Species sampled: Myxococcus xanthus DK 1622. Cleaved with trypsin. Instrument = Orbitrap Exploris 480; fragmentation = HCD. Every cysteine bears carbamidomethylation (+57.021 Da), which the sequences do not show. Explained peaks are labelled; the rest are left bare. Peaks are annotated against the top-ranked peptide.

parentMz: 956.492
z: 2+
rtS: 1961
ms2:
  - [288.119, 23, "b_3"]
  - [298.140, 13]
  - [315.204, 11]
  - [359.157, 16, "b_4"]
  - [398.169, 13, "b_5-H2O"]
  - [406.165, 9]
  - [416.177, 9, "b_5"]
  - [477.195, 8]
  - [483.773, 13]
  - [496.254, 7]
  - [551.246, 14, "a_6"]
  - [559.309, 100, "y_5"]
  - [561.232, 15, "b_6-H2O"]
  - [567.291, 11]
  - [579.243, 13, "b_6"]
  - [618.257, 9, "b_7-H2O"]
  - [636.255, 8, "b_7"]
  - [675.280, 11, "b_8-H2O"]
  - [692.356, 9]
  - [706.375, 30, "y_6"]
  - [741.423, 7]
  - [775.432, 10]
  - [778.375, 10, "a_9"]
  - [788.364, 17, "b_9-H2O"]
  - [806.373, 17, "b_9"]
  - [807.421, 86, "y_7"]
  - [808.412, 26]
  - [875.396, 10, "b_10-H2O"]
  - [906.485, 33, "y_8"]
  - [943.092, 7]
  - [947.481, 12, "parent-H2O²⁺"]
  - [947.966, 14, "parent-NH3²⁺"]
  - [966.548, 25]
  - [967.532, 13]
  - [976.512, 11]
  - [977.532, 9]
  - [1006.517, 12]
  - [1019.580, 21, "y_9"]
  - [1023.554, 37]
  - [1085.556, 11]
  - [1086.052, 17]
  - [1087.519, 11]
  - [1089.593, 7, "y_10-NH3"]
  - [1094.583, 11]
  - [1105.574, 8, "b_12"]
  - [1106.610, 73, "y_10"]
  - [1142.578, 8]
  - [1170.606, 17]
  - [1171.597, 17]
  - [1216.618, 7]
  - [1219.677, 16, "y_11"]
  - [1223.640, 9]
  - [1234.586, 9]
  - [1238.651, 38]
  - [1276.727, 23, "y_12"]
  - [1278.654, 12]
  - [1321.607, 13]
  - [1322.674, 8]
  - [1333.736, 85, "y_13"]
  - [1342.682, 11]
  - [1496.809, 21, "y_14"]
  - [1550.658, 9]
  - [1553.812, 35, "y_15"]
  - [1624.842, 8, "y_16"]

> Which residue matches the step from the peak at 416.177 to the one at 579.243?
The spacing comes out at 163.066. That corresponds to tyrosine (Y), residue mass 163.063.

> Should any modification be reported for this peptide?
No, there is none to report.

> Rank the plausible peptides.
TGEAGYGGISLVTFPTDVK (confidence 99%)

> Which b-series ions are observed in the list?
b3, b4, b5, b6, b7, b9 and b12.

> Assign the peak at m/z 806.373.
m/z 806.373: b_9, the first 9 residues (TGEAGYGGI), charge 1+.

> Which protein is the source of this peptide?
Acyl-CoA dehydrogenase (MXAN_2969, Q1D845), residues 173 to 191.